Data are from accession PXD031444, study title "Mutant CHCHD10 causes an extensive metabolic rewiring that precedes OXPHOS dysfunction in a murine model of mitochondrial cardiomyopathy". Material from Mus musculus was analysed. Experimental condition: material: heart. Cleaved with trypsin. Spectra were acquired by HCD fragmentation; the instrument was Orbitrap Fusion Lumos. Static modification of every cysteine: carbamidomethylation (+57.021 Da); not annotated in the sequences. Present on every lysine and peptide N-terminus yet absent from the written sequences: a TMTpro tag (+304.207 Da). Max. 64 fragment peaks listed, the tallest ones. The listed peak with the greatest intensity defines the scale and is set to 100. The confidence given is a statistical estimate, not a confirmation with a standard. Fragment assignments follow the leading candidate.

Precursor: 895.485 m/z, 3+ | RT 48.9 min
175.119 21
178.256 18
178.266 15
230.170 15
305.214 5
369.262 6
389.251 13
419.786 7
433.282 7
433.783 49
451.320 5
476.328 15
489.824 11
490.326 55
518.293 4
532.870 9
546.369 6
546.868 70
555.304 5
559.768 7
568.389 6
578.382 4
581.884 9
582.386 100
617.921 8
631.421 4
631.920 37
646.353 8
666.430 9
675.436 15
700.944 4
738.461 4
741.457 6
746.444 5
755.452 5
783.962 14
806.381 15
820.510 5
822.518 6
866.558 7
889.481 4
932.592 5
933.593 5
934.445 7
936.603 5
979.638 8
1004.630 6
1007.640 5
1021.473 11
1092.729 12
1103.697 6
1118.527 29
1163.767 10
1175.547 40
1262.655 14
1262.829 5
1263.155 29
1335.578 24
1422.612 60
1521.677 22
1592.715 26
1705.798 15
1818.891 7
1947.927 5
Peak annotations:
175.119: y1
305.214: intact tag
369.262: b1²⁺
389.251: y3
433.783: b2²⁺
490.326: b3²⁺
518.293: y4
546.868: b4²⁺
559.768: y9²⁺
582.386: b5²⁺
631.920: b6²⁺
646.353: y5
666.430: b7-H2O²⁺
675.436: b7²⁺
746.444: b8-H2O²⁺
755.452: b8²⁺
783.962: b9²⁺
806.381: y6
866.558: b2
889.481: prec-H2O³⁺
934.445: y7
979.638: b3
1021.473: y8
1092.729: b4
1118.527: y9
1163.767: b5
1175.547: y10
1262.829: b6
1335.578: y11
1422.612: y12
1521.677: y13
1592.715: y14
1705.798: y15
1818.891: y16
1947.927: y17
Putative peptide: KEIIAVSCGPSQCQETIR (firm)
Modified residues: only the fixed ones
Matched intensity: 75%
Cleavages seen: 16 of 17
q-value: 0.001
Cleavage: one end was not made by the enzyme